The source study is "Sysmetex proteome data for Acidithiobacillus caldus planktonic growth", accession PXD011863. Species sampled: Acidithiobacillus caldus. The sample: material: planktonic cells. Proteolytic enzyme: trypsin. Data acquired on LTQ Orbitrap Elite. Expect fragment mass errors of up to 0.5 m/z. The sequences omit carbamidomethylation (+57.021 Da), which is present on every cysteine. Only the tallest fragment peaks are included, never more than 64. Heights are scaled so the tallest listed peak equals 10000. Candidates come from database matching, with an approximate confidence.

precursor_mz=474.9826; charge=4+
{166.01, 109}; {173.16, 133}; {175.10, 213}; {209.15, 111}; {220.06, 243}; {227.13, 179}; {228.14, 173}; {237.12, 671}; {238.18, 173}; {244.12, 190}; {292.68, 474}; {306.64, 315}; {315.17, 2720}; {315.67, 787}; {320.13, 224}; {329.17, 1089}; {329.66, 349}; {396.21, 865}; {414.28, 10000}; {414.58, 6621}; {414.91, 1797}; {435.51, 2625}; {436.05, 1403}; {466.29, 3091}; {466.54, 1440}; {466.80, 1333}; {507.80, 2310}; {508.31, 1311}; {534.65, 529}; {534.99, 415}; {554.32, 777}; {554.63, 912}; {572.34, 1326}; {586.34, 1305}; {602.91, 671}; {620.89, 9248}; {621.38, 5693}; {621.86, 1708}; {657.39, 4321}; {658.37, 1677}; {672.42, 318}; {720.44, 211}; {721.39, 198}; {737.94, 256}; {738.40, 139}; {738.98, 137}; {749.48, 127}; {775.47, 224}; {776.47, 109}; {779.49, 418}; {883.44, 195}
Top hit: VHGEYAPEAGHRFNANK, firm
Monoisotopic mass: 1895.9027 Da
Error: -0.7 ppm
Share of listed intensity explained: 50%
Backbone bonds with an ion: 6 of 16
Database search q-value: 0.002
Protein match: Glycogen debranching enzyme GlgX (BAE27_09230, A0A1E7YMB0)
Protein positions: 77-93
Stretches of unproven order: V1-H2, G3-E4, A9-K17
Interpreted peaks: 237.12: b2; 315.17: y3-NH3 or y8+++; 329.17: b6++; 414.28: y11+++; 507.80: y9++; 554.63: y15+++; 572.34: y10++; 586.34: b5; 620.89: y11++; 657.39: b6; 658.37: b6 isotope; 737.94: y13++; 883.44: b8